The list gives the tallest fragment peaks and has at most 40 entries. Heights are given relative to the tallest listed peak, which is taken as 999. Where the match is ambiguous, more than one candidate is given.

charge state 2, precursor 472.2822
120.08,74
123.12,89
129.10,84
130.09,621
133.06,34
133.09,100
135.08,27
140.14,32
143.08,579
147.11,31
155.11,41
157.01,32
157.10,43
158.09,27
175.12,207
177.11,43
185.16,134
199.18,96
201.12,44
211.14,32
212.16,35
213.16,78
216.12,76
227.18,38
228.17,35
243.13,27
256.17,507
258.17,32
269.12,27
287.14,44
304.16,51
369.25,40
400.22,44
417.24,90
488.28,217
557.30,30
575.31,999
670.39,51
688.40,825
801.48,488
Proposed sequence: [Carbamyl]-VLLSALER - 85%; none of these - 15%
Elemental formula: C41H74N12O13 | Theoretical neutral mass: 942.5498 Da | Mass error: +0.0 ppm | Bonds covered: 7 of 7 | From protein: C-1-tetrahydrofolate synthase, cytoplasmic (MTHFD1, P11586) | Species: Homo sapiens | Stretches of unproven order: none
What each peak is: 143.08 (b1+) | 158.09 (y1-NH3+) | 175.12 (y1+) | 199.18 (LL-CO internal) | 201.12 (LS internal) | 227.18 (LL internal) | 228.17 (a2+) | 243.13 (LE internal) | 256.17 (b2+) | 287.14 (y2-NH3+) | 304.16 (y2+) | 369.25 (b3+) | 400.22 (y3-NH3+) | 417.24 (y3+) | 488.28 (y4+) | 557.30 (y5-H2O+) | 575.31 (y5+) | 670.39 (y6-H2O+) | 688.40 (y6+) | 801.48 (y7+)

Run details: Derived from Homo sapiens. Sample details: strain: LX-2; material: hepatic stellate cells (live-cell labeling); comparison: 20 µM DP-PT probe versus 20 µM DP-PT probe plus 100 µM DP. The protease here was trypsin. The instrument in this experiment was Q Exactive; ions were fragmented by HCD.